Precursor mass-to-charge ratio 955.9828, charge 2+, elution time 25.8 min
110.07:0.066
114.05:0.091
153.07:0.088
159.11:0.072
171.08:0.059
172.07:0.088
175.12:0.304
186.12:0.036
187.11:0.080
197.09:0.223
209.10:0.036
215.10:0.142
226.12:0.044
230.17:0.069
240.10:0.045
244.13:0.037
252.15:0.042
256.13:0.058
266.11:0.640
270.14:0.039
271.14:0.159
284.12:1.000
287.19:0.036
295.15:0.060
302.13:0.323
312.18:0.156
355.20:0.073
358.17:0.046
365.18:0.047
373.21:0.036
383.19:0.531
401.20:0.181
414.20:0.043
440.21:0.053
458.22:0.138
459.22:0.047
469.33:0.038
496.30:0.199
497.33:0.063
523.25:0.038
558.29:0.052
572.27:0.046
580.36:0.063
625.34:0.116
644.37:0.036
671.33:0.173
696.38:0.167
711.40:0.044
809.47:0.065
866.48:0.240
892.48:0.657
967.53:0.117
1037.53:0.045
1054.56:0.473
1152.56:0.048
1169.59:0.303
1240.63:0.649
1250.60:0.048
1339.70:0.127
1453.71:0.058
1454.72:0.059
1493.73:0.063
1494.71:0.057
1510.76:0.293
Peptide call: [Acetyl]-ATSVGNVADSTGLAELAHR
Confidence in the match: almost certain, 99%
Mods: acetylation on the N-terminus
Molecular formula: C79H131N25O30
Monoisotopic mass: 1909.9494 Da
Mass error: +0.9 ppm
Backbone bonds with an ion: 17 of 18
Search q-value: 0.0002
Species: Gallus gallus
Neutral mass: 1909.951 Da
Order not shown by the fragments: L16-A17
Fragment annotation:
| m/z | ion |
|---|---|
| 284.12 | b3-H2O |
| 1240.63 | y12 |
| 383.19 | b4-H2O |
| 1054.56 | y10 |
| 302.13 | b3 |
| 175.12 | y1 |
| 1169.59 | y11 |
| 1510.76 | y15 |
| 866.48 | y8 |
| 197.09 | b2-H2O |
| 496.30 | y4 |
| 401.20 | b4 |
| 671.33 | b7 |
| 696.38 | y6 |
| 271.14 | internal VGN |
| 312.18 | y2 |
| 215.10 | b2 |
| 458.22 | b5 |
| 1339.70 | y13 |
| 967.53 | y9 |
| 625.34 | y5 |
| 114.05 | b1 |
| 172.07 | internal GN |
| 187.11 | a2 |
| 110.07 | imm H |
| 809.47 | y7 |
| 1493.73 | y15-NH3 |
| 295.15 | y2-NH3 |
| 440.21 | b5-H2O |
| 1152.56 | y11-NH3 |
| 358.17 | internal SVGN |
| 572.27 | b6 |
| 1037.53 | y10-NH3 |
| 226.12 | internal SVG-H2O |
| 244.13 | internal SVG |
| 373.21 | a4 |
| 209.10 | internal AH |

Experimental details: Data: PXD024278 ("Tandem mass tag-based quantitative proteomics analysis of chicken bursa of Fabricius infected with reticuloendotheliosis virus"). The sample comes from Gallus gallus. Sample details: strain: specific-pathogen-free chicken; material: bursa of Fabricius; fraction: 5. The protein sample was treated with trypsin for digestion. The spectra come from Q Exactive Plus, and fragmentation was by HCD.